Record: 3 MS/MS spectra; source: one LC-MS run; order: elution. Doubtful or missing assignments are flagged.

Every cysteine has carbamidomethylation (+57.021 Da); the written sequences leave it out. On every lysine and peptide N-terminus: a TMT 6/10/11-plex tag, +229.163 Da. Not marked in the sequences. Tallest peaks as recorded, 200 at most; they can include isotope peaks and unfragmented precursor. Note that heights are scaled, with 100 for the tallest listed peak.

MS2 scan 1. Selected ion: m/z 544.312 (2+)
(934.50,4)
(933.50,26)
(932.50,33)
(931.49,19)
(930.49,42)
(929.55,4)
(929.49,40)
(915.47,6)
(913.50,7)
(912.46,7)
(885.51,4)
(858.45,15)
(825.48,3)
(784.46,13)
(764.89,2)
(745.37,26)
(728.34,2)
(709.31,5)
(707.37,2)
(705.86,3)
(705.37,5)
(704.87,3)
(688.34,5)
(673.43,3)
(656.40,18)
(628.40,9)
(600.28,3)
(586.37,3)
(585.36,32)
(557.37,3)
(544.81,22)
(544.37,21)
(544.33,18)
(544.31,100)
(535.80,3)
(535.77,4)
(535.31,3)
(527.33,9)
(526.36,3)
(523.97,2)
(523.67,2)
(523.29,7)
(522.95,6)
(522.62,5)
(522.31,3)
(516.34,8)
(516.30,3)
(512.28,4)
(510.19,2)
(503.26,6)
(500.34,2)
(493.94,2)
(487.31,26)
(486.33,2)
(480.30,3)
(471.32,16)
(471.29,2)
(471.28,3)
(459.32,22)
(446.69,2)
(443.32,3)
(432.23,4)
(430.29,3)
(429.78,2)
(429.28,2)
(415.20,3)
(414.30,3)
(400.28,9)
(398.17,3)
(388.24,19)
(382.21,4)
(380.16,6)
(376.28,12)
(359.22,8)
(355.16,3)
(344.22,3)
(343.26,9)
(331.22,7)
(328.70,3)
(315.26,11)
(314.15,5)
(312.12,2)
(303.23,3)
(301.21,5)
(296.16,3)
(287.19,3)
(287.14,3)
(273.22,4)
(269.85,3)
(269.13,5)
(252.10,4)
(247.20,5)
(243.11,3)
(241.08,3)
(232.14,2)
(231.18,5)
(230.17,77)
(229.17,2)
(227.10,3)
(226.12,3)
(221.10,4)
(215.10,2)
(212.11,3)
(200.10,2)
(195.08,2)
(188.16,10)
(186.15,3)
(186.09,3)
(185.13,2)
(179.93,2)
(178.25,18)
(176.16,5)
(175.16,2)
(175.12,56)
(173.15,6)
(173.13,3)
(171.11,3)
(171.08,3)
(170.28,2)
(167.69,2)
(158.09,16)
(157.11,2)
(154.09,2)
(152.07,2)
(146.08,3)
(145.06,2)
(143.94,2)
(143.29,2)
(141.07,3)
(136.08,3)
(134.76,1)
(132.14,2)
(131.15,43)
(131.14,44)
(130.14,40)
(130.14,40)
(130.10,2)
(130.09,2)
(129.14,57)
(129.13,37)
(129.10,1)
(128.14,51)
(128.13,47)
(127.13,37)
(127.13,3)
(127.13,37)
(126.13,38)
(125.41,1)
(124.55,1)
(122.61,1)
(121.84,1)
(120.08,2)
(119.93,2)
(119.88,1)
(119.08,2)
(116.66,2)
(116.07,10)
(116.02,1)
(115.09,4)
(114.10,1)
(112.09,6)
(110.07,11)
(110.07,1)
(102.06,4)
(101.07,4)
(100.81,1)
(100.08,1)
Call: LGANAQQ(deam)R (prob. 99%)
Intensity explained: 59%
Neutral mass: 1086.609 Da
Annotated peaks: 175.12 y1, 432.23 y3, 503.26 y4, 688.34 y6, 745.37 y7, 343.26 b1, 400.28 b2, 471.32 b3, 585.36 b4, 656.40 b5, 784.46 b6, 913.50 b7, 157.11 y1-H2O, 158.09 y1-NH3, 287.14 y2-NH3, 415.20 y3-NH3, 600.28 y5-NH3, 728.34 y7-NH3, 315.26 a1, 443.32 a3, 557.37 a4, 628.40 a5, 885.51 a7, 535.31 precursor-H2O++, 535.80 precursor-NH3++, 544.31 precursor++, 243.11 int GAN, 314.15 int NAQ, 101.07 immonium Q, 112.09 immonium R-NH3, 230.17 intact tag, 126.13 reporter ion, 127.13 reporter ion, 127.13 reporter ion, 127.13 reporter ion, 128.13 reporter ion, 128.14 reporter ion, 129.13 reporter ion, 129.14 reporter ion, 130.14 reporter ion, 130.14 reporter ion, 131.14 reporter ion, 131.15 reporter ion, 132.14 reporter ion M+1, 231.18 intact tag M+1, 544.81 precursor++ M+1, 586.37 b4 M+1

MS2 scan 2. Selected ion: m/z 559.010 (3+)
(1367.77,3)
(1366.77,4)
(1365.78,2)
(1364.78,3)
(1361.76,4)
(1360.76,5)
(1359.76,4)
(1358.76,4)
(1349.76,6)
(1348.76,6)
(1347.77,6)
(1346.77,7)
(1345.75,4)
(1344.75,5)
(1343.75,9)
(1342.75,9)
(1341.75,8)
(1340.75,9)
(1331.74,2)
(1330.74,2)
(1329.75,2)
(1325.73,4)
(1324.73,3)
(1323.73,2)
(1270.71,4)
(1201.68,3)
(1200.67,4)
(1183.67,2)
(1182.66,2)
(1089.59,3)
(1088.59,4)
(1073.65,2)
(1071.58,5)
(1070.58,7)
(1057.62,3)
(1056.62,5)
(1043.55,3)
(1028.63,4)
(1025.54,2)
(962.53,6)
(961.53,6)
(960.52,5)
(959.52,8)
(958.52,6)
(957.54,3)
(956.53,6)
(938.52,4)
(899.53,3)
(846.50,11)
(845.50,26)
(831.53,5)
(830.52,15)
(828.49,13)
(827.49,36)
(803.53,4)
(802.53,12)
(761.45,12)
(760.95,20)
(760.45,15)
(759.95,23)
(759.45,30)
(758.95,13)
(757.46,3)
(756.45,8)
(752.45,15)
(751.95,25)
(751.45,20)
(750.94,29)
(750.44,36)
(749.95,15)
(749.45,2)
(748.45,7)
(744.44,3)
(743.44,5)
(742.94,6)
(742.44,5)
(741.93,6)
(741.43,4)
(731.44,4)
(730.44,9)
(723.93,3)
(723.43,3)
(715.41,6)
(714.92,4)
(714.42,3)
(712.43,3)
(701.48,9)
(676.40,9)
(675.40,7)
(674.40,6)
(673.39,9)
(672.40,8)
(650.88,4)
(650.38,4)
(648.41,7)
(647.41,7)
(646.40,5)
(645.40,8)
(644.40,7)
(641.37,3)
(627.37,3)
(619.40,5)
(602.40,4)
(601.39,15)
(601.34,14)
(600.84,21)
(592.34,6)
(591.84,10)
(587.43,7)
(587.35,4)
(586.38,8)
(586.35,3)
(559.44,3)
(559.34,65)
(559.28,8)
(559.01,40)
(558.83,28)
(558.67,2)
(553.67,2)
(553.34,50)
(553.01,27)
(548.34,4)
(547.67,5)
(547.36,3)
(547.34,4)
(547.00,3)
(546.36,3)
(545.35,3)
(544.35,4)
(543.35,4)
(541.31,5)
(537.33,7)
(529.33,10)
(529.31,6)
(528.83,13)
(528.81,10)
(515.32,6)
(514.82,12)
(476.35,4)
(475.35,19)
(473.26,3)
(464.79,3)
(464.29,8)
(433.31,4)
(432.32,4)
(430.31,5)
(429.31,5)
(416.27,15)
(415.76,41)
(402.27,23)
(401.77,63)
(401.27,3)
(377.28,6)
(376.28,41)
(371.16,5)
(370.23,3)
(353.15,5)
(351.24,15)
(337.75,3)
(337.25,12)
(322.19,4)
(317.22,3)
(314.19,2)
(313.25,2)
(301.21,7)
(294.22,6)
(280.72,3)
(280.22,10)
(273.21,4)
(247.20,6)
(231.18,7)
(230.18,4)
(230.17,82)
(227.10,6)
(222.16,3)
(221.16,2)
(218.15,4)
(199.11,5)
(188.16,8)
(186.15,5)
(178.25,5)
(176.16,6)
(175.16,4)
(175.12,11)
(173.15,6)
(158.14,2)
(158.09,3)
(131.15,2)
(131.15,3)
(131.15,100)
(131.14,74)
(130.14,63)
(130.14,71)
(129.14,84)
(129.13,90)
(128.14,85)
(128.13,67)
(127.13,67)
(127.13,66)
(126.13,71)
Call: no reliable match
Neutral mass: 1674.008 Da

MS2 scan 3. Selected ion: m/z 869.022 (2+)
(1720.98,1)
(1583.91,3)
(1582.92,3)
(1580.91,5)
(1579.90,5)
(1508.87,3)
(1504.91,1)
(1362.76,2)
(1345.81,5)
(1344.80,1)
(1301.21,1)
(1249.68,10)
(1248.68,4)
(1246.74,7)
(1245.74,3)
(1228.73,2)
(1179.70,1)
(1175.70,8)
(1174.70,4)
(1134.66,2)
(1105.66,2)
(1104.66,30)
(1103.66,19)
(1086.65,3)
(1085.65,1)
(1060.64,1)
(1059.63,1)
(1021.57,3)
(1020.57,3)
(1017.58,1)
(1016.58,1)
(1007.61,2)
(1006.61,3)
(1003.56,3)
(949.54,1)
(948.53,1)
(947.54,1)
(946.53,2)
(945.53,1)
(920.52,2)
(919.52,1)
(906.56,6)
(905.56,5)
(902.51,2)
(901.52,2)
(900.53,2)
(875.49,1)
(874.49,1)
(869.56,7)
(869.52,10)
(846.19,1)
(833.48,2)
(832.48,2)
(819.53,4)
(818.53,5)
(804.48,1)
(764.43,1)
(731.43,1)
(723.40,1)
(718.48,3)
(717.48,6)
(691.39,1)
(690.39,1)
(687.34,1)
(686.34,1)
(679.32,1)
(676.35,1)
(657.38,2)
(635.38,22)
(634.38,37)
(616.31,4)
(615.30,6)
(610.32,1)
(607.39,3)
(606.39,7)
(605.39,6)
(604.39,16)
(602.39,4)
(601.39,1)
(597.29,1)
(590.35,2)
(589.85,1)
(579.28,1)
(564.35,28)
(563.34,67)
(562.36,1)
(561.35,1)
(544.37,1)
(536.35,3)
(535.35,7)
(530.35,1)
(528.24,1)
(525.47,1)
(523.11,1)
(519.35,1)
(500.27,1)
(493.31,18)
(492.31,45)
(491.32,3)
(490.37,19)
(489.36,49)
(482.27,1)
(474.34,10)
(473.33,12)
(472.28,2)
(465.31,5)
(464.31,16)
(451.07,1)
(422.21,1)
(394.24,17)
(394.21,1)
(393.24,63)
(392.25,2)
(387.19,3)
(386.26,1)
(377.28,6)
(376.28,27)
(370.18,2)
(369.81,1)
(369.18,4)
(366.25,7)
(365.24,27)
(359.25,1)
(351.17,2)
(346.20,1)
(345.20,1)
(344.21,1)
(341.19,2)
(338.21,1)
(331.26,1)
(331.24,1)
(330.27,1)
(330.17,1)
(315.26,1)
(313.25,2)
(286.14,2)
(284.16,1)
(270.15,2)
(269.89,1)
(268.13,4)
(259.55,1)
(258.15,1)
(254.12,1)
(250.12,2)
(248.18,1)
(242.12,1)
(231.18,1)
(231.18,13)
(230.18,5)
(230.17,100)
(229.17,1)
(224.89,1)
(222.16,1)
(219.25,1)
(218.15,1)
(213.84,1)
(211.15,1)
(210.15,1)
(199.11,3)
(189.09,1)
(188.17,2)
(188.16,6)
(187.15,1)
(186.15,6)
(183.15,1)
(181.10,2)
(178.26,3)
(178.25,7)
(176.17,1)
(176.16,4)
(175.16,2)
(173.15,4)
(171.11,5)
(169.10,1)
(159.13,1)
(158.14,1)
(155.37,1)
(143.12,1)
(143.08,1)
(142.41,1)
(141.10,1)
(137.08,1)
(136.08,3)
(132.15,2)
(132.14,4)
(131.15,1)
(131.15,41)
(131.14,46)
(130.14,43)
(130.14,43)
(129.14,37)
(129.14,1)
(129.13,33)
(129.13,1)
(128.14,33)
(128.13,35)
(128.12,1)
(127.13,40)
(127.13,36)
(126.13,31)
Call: YVAAPTSTIDLK (prob. 99%)
Intensity explained: 80%
Neutral mass: 1736.029 Da
Annotated peaks: 376.28 y1, 489.36 y2, 604.39 y3, 717.48 y4, 818.53 y5, 905.56 y6, 1006.61 y7, 1103.66 y8, 1174.70 y9, 1245.74 y10, 1344.80 y11, 393.24 b1, 492.31 b2, 563.34 b3, 634.38 b4, 731.43 b5, 832.48 b6, 919.52 b7, 1020.57 b8, 1248.68 b10, 359.25 y1-NH3, 1085.65 y8-H2O, 365.24 a1, 464.31 a2, 535.35 a3, 606.39 a4, 804.48 a6, 141.10 int AP-CO, 143.08 int AA, 143.12 int VA-CO, 169.10 int AP, 171.11 int VA, 181.10 int PT-H2O, 189.09 int TS, 199.11 int PT, 268.13 int PTS-H2O, 270.15 int APT, 286.14 int PTS, 330.17 int TID, 341.19 int AAPT, 387.19 int PTST, 500.27 int PTSTI, 615.30 int PTSTID, 136.08 immonium Y, 230.17 intact tag, 126.13 reporter ion, 127.13 reporter ion, 127.13 reporter ion, 128.12 reporter ion, 128.13 reporter ion, 128.14 reporter ion, 129.13 reporter ion, 129.13 reporter ion, 129.14 reporter ion, 129.14 reporter ion, 130.14 reporter ion, 130.14 reporter ion, 131.14 reporter ion, 131.15 reporter ion, 131.15 reporter ion, 132.14 reporter ion M+1, 132.15 reporter ion M+1, 137.08 immonium Y M+1, 231.18 intact tag M+1, 366.25 a1 M+1, 377.28 y1 M+1, 394.24 b1 M+1, 465.31 a2 M+1, 490.37 y2 M+1, 493.31 b2 M+1, 536.35 a3 M+1, 564.35 b3 M+1, 605.39 y3 M+1, 607.39 a4 M+1, 616.31 int PTSTID M+1, 635.38 b4 M+1, 718.48 y4 M+1, 819.53 y5 M+1, 833.48 b6 M+1, 1007.61 y7 M+1, 1021.57 b8 M+1

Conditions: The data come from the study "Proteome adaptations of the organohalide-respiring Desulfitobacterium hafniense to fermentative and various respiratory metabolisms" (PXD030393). The sample was sourced from Desulfitobacterium hafniense DCB-2. Recorded for this sample: strain: DCB-2; material: cells; extract: OFF-Gel peptide fraction; fraction: 07. The protease used was trypsin. Mass spectrometer: Orbitrap Fusion Lumos. Fragmentation method: HCD.